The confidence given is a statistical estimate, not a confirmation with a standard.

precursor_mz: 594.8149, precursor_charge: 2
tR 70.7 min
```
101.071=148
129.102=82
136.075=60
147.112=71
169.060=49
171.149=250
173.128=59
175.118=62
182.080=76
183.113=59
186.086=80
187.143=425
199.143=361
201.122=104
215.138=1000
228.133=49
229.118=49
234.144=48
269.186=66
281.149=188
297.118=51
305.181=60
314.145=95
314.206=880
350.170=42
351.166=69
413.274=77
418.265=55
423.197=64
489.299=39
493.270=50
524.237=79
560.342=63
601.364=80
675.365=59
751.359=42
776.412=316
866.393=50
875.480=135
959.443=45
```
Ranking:
1. ANQVTDAALASK | 0.99
Chemical formula: C49H85N15O19 | Mass error: +0.5 ppm | From protein: Elongation factor Ts (tsf, Q9KPV3) | Position in protein: 92-103 | Measured neutral mass: 1187.615 Da
Fragment assignments: y(1) = 147.112 | y(2) = 234.144 | y(3) = 305.181 | y(4) = 418.265 | y(5) = 489.299 | y(6) = 560.342 | y(7) = 675.365 | y(8) = 776.412 | y(9) = 875.480 | b(2) = 186.086 | b(3) = 314.145 | y(1)-H2O = 129.102 | y(10)-H2O++ = 493.270 | b(2)-NH3 = 169.060 | b(3)-NH3 = 297.118 | immonium Q = 101.071

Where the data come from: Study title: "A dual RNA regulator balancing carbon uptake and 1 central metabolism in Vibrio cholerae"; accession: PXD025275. Taxonomy: Vibrio cholerae O1 biovar El Tor str. N16961. The enzyme used for digestion was trypsin. Setup: Q Exactive Plus, HCD.